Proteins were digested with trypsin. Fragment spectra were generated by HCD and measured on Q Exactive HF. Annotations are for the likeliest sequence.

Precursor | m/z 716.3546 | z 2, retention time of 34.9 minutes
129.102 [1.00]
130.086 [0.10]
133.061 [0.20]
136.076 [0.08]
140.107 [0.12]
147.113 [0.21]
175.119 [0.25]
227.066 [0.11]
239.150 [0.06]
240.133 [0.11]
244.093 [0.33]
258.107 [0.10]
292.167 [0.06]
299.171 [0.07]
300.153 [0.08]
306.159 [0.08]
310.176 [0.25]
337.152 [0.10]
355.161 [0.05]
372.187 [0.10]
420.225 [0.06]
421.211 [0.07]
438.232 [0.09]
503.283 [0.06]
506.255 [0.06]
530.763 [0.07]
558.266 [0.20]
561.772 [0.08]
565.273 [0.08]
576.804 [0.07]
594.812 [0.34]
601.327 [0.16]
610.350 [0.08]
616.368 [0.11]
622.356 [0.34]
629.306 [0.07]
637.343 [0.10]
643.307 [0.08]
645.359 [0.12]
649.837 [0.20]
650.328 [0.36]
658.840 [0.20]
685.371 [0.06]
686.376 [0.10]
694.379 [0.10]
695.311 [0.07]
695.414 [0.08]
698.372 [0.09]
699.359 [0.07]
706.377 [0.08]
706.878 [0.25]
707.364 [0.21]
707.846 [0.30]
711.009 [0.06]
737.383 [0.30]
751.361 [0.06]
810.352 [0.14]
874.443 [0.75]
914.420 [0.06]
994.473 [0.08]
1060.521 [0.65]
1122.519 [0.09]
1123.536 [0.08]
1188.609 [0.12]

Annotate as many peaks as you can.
[(129.10, "y1-H2O"), (130.09, "y1-NH3"), (136.08, "Y immonium"), (147.11, "y1"), (227.07, "b2-NH3"), (244.09, "b2"), (292.17, "y2-H2O"), (300.15, "int. DK(+56.03)"), (310.18, "y2"), (355.16, "b3-NH3"), (372.19, "b3"), (420.23, "y3-H2O"), (421.21, "y3-NH3"), (438.23, "y3"), (530.76, "y7++"), (558.27, "b4"), (561.77, "b8++"), (565.27, "int. HDK(+56.03)Q"), (594.81, "y8++"), (622.36, "y4"), (643.31, "b9++"), (649.84, "y9-H2O++"), (650.33, "y9-NH3++"), (658.84, "y9++"), (707.85, "precursor-NH3++"), (737.38, "y5"), (810.35, "b6"), (874.44, "y6"), (994.47, "b7"), (1060.52, "y7"), (1188.61, "y8")]

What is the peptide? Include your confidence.
* DQKWHDK(+56.03)QYK: highly likely

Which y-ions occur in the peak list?
y1, y2, y3, y4, y5, y6, y7, y8 and y9.